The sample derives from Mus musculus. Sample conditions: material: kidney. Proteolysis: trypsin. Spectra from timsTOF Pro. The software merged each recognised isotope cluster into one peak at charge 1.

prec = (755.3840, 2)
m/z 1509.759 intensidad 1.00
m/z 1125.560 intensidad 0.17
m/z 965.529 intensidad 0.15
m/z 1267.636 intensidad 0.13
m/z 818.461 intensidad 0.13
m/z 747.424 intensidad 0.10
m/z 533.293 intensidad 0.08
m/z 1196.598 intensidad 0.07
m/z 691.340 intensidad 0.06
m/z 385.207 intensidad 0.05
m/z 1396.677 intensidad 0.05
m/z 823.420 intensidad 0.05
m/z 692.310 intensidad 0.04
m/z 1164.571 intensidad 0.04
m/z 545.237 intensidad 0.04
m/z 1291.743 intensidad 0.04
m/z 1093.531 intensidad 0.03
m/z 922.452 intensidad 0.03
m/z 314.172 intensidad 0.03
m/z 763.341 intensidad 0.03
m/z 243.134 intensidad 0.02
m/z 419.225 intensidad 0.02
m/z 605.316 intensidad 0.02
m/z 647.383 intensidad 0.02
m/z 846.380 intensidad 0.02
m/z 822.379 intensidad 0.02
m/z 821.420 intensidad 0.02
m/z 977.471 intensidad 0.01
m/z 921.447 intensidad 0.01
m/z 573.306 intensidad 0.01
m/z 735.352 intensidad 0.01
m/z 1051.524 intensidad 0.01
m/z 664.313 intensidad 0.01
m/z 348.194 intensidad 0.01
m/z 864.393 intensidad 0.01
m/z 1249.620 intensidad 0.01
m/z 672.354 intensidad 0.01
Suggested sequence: IEAAC[+57.0215]FATIK[+86.0368]DGK
Est. probability: 0.90
Next best: -
Molecular formula: C66H108N16O22S | Error: -0.7 ppm | Explained intensity: 85% | Protein match: Isocitrate dehydrogenase [NAD] subunit alpha, mitochondrial (Idh3a, Q9D6R2) | Species: Mus musculus | Observed mass: 1508.753 Da | Order taken from the database: K10-K13
Assignments:
m/z 1509.759 intensidad 1.00 parent
m/z 1125.560 intensidad 0.17 y9
m/z 965.529 intensidad 0.15 y8
m/z 1267.636 intensidad 0.13 y11
m/z 818.461 intensidad 0.13 y7
m/z 747.424 intensidad 0.10 y6
m/z 533.293 intensidad 0.08 y4
m/z 1196.598 intensidad 0.07 y10
m/z 691.340 intensidad 0.06 unknown
m/z 385.207 intensidad 0.05 b4
m/z 1396.677 intensidad 0.05 y12
m/z 823.420 intensidad 0.05 unknown
m/z 692.310 intensidad 0.04 b6
m/z 1164.571 intensidad 0.04 unknown
m/z 545.237 intensidad 0.04 b5
m/z 1291.743 intensidad 0.04 unknown
m/z 1093.531 intensidad 0.03 unknown
m/z 922.452 intensidad 0.03 unknown
m/z 314.172 intensidad 0.03 b3
m/z 763.341 intensidad 0.03 b7
m/z 243.134 intensidad 0.02 b2
m/z 419.225 intensidad 0.02 unknown
m/z 605.316 intensidad 0.02 unknown
m/z 647.383 intensidad 0.02 unknown
m/z 846.380 intensidad 0.02 b8-H2O
m/z 822.379 intensidad 0.02 unknown
m/z 821.420 intensidad 0.02 unknown
m/z 977.471 intensidad 0.01 b9
m/z 921.447 intensidad 0.01 unknown
m/z 573.306 intensidad 0.01 unknown
m/z 735.352 intensidad 0.01 a7
m/z 1051.524 intensidad 0.01 unknown
m/z 664.313 intensidad 0.01 a6
m/z 348.194 intensidad 0.01 unknown
m/z 864.393 intensidad 0.01 b8
m/z 1249.620 intensidad 0.01 y11-H2O
m/z 672.354 intensidad 0.01 unknown